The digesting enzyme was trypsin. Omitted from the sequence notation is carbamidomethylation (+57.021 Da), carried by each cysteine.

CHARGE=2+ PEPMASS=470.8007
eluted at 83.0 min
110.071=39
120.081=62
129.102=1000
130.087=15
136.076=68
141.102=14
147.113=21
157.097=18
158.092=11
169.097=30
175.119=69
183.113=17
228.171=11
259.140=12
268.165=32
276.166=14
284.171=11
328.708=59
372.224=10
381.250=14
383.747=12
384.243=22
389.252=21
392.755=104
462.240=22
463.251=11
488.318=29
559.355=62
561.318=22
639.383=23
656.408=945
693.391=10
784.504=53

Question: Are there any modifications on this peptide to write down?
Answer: No, none.

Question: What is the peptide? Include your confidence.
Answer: GVKPAVLTR
Probability: 99%
Alternative assignments: none close

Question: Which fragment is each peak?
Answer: a2+ at 129.102, PA-CO internal at 141.102, b2+ at 157.097, y1-NH3+ at 158.092, PA internal at 169.097, y1+ at 175.119, b4-NH3++ at 183.113, VK internal at 228.171, y2-NH3+ at 259.140, b3-NH3+ at 268.165, y2+ at 276.166, y6++ at 328.708, y3-NH3+ at 372.224, PAVL internal at 381.250, b8++ at 383.747, y7-NH3++ at 384.243, y3+ at 389.252, y7++ at 392.755, y4+ at 488.318, y5+ at 559.355, y6-NH3+ at 639.383, y6+ at 656.408, y7+ at 784.504